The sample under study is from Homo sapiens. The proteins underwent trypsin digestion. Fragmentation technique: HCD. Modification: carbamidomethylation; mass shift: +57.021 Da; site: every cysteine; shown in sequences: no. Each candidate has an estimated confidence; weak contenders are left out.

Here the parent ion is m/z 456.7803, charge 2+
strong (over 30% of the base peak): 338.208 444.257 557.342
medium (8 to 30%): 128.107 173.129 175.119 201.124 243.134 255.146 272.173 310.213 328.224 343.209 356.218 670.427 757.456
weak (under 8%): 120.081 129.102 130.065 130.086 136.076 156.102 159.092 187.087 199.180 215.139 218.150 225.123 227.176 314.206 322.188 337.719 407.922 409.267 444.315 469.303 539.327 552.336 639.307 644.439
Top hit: [+42.0106]-LSLITAPR, probability 0.99
Chemical formula: C41H73N11O12
Calculated mass: 911.5440 Da
Matched intensity: 88%
Backbone bonds with an ion: 7 of 7
Species: Homo sapiens
Observed mass: 911.546 Da
Stretches of unproven order: none
Matched peaks:
444.257 → y4
557.342 → y5
338.208 → b3-18
356.218 → b3
343.209 → y3
173.129 → int(SL-28)
243.134 → b2
757.456 → y7
201.124 → int(SL)
128.107 → a1
175.119 → y1
272.173 → y2
328.224 → a3
670.427 → y6
255.146 → y2-17
469.303 → b4
225.123 → b2-18
156.102 → b1
199.180 → int(LI-28)
215.139 → a2
227.176 → int(LI)
552.336 → b5-18
539.327 → y5-18
314.206 → int(SLI)